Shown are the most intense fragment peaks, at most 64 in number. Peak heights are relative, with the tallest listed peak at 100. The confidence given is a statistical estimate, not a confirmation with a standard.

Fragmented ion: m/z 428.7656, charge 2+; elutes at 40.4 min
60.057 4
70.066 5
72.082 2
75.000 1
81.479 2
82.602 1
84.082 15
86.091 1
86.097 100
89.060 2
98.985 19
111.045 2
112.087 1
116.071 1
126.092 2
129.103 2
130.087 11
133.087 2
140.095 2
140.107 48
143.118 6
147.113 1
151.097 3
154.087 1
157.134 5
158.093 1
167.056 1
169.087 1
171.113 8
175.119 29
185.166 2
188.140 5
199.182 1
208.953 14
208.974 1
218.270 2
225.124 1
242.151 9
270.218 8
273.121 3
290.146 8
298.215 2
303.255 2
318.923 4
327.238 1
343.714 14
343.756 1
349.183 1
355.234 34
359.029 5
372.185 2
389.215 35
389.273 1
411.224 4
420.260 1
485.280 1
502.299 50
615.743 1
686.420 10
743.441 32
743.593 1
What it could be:
1) LGK(prop)IVDR (confidence 90%)
PTMs: propionylation on K3; Theoretical neutral mass: 855.5178 Da; Precursor mass error: -1.3 ppm; Explained intensity: 66%; Precursor neutral mass: 855.517 Da
Identified fragments: imm. V (72.08), imm. L/I (86.10), imm. R-NH3 (112.09), a2 (143.12), y1-NH3 (158.09), b2 (171.11), y1 (175.12), GK(prop) internal (242.15), K(prop)I-CO internal (270.22), y2-NH3 (273.12), y2 (290.15), K(prop)I internal (298.22), a3 (327.24), y5++ (343.71), b3 (355.23), y3-NH3 (372.19), y3 (389.22), y4 (502.30), y5 (686.42), y6 (743.44)

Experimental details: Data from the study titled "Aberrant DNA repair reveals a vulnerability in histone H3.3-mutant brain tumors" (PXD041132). Source species: Homo sapiens. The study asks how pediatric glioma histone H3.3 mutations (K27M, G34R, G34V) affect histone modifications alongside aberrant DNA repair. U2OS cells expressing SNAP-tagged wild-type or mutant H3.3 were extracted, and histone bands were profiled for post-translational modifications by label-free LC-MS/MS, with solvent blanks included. Recorded for this sample: strain: U2OS; material: cells (histone gel bands from total extract). Protease used: trypsin. Mass spectrometer Q Exactive HF, fragmentation HCD.